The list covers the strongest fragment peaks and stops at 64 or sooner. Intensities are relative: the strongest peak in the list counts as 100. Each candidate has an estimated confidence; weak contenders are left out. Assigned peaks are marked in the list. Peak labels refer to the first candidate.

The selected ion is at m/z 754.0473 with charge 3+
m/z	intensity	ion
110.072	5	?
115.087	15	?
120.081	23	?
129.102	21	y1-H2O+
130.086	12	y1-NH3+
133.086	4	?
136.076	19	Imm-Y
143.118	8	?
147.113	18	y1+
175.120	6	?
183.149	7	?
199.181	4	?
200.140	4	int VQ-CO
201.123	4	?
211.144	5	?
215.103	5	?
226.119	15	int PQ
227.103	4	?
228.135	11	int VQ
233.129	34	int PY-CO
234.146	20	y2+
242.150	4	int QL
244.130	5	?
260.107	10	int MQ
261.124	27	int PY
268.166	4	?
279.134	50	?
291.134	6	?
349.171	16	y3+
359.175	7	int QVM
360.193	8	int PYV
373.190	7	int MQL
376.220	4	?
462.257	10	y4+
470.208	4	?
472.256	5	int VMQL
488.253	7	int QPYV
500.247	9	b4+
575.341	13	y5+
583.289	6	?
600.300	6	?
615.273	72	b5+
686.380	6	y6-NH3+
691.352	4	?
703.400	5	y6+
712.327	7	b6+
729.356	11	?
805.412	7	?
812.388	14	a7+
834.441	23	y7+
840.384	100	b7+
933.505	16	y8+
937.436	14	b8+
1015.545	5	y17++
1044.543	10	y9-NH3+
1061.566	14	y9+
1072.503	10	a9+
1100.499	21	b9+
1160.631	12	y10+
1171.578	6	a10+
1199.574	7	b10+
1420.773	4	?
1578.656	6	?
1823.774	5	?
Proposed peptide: DDRLDPQPYVQVMQLIDSK
Reliability: firm, 99%
Modified residues: none | Precursor error: -0.2 ppm | Backbone bonds with an ion: 16 of 18 | Residues whose order the peaks leave open: R3-L4

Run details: Species listed for the study: Spodoptera frugiperda and Trichoplusia ni. The sample: strain: Sf21; material: cells; extract: tryptic peptides, high pH reversed-phase prefractionated; method: MaxQuant Andromeda peak list, HCD FTMS. Digestion protease: trypsin. Fragment peaks have been charge-reduced to 1+ wherever their charge could be determined.